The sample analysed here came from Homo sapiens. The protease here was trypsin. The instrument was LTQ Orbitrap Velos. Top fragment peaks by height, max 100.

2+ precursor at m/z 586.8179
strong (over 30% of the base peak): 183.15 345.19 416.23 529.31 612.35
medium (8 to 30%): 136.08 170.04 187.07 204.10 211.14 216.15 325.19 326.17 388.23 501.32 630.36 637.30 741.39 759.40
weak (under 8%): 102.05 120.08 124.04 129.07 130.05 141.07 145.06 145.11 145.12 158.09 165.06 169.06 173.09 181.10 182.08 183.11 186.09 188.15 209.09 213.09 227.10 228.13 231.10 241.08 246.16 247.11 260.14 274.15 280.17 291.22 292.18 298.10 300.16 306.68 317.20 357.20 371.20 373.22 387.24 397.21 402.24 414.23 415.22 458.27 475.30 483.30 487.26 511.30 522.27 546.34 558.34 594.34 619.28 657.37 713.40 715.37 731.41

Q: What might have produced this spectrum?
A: (+144.10)-AEALTEPLNA
Probability correct: 99%

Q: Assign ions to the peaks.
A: imm E (102.05), internal-PL-CO (183.15), y2-H2O (186.09), y2-NH3 (187.07), a1 (188.15), y2 (204.10), internal-EP-H2O (209.09), internal-PL (211.14), internal-TE-H2O (213.09), b1 (216.15), internal-EP (227.10), internal-LN (228.13), internal-TE (231.10), y3-NH3 (300.16), a2 (317.20), internal-PLN (325.19), b2 (345.19), a3 (388.23), y4-NH3 (397.21), y4 (414.23), internal-EALT (415.22), b3 (416.23), a4 (501.32), b4-H2O (511.30), b4 (529.31), b5-H2O (612.35), b5 (630.36), a6 (731.41), b6-H2O (741.39), b6 (759.40)